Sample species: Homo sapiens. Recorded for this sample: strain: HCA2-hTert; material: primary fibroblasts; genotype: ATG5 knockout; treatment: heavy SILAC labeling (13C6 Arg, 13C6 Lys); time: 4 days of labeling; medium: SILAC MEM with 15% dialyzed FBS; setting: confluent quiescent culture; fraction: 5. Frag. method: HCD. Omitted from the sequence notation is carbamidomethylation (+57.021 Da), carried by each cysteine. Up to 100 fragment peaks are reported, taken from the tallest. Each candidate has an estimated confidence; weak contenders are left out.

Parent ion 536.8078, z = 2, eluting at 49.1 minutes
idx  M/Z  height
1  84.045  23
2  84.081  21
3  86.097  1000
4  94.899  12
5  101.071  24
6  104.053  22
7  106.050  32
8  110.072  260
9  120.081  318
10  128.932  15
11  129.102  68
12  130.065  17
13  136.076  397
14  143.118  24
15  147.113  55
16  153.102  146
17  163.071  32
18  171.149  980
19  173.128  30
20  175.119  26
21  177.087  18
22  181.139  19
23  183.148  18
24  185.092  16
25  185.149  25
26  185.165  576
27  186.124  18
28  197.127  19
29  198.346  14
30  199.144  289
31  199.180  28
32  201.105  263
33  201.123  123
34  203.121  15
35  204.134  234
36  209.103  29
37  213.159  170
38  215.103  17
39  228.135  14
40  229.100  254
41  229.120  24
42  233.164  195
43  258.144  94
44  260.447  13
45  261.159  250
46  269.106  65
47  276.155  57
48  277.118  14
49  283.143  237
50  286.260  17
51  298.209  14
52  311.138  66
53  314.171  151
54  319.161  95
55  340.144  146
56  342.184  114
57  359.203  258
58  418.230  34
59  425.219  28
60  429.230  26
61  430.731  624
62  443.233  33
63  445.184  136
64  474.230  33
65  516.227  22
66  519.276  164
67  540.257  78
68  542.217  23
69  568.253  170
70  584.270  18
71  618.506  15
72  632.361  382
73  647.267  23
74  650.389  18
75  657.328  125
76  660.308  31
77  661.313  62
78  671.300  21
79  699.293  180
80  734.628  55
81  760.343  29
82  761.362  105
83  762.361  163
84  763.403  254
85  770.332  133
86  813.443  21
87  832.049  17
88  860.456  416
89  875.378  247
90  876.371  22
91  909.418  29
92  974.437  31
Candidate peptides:
1. IVPMLTVDGK (confident, 99%)
Mods: none | Molecular formula: C48H85N11O14S | Protein match: Aldo-keto reductase family 1 member A1 (AKR1A1, P14550) | Location: 299-308 | Species: Homo sapiens | Precursor neutral mass: 1071.601 Da | Residues whose order the peaks leave open: I1-V2
Peak identities:
| m/z | ion |
|---|---|
| 86.097 | imm L/I |
| 430.731 | y(8)++ |
| 185.165 | a(2) |
| 860.456 | y(8) |
| 632.361 | y(6) |
| 763.403 | y(7) |
| 204.134 | y(2) |
| 213.159 | b(2) |
| 519.276 | y(5) |
| 657.328 | internal PMLTVD |
| 342.184 | internal PML |
| 319.161 | y(3) |
| 129.102 | y(1)-H2O |
| 147.113 | y(1) |
| 418.230 | y(4) |
| 443.233 | internal PMLT |
| 104.053 | imm M |
| 84.081 | imm K-NH3 |
| 186.124 | y(2)-H2O |